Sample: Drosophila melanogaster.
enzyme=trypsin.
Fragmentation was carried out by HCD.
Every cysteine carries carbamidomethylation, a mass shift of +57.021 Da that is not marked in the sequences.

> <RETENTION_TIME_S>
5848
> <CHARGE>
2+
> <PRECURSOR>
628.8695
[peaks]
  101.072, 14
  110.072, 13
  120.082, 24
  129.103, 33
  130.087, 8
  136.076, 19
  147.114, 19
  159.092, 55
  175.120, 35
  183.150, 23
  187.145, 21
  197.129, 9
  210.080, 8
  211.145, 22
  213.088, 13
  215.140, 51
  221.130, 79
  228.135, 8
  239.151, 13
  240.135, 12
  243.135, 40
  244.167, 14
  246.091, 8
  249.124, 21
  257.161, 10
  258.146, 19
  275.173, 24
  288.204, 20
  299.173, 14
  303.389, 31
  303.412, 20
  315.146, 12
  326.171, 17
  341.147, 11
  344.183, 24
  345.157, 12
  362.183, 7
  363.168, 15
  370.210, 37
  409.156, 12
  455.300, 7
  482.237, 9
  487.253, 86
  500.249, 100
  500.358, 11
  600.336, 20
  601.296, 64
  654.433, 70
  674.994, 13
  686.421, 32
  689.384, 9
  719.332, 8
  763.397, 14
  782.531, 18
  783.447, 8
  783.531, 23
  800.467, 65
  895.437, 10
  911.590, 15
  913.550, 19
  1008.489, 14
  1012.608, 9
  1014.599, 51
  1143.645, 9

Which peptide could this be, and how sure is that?
IETLNGEVIIR (prob. 99%)

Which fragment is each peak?
ion	m/z
y1	175.120
a2	215.140
b2	243.135
y2	288.204
b3-18	326.171
b3	344.183
y4	500.358
y6	686.421
y7-17	783.447
y7	800.467
y8	913.550
y9	1014.599
y10	1143.645
Likely interfering peptide: TFNMYIPDQK (2+), giving y1 147.114, b2 249.124, y2 275.173, b3 363.168, y4 487.253, y5 600.336, y6 763.397, y8 1008.489